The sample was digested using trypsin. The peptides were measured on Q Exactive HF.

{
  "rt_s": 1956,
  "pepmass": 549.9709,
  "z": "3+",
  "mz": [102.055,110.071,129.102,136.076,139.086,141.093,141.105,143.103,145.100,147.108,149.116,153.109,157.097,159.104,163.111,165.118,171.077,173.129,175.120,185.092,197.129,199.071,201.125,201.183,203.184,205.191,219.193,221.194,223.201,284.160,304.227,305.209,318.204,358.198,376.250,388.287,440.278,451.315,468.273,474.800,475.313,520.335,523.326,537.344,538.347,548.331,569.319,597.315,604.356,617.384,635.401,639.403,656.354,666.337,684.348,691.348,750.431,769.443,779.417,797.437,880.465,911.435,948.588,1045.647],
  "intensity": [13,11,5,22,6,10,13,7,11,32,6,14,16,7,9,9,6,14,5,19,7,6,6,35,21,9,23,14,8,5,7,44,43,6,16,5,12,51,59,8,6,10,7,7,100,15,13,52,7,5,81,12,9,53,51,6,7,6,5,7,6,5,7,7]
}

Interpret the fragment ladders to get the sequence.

Precursor record: m/z 549.9709 | charge 3+ | neutral mass 1646.891 Da.

Reading from the C-terminal end, the y series starts at water plus a proton (19.018):
y1 451.315: +432.297 = K(+304.21)
y2 538.347: +87.032 = S
y3 635.401: +97.054 = P
y4 750.431: +115.030 = D
Difference between MH+ and the last y ion: 897.47 = a gap, not read here

The b ions, taken from the N-terminus, build up from a proton (1.007):
b1 468.273: +467.266 = Y with the terminal +304.21
b2 597.315: +129.042 = E
b3 684.348: +87.033 = S
b4 797.437: +113.089 = L/I

Joining the ladders at b 797.437 and y 750.431: 101.04 = T

Match = [iTRAQ8plex]-YESLTDPSK[iTRAQ8plex], mass (calc.) = 1646.898 Da. These steps cannot tell L from I.

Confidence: firm
Assignments:
* 538.347 = y(2)
* 635.401 = y(3)
* 468.273 = b(1)
* 666.337 = b(3)-H2O
* 597.315 = b(2)
* 684.348 = b(3)
* 451.315 = y(1)
* 305.209 = cleaved tag
* 318.204 = y(3)++
* 136.076 = Imm-Y
* 185.092 = int PS
* 157.097 = int PS-CO
* 569.319 = a(2)
* 102.055 = Imm-E
* 440.278 = a(1)
* 520.335 = y(2)-H2O
* 656.354 = a(3)
* 750.431 = y(4)
* 797.437 = b(4)
* 880.465 = b(5)-H2O
* 617.384 = y(3)-H2O
* 779.417 = b(4)-H2O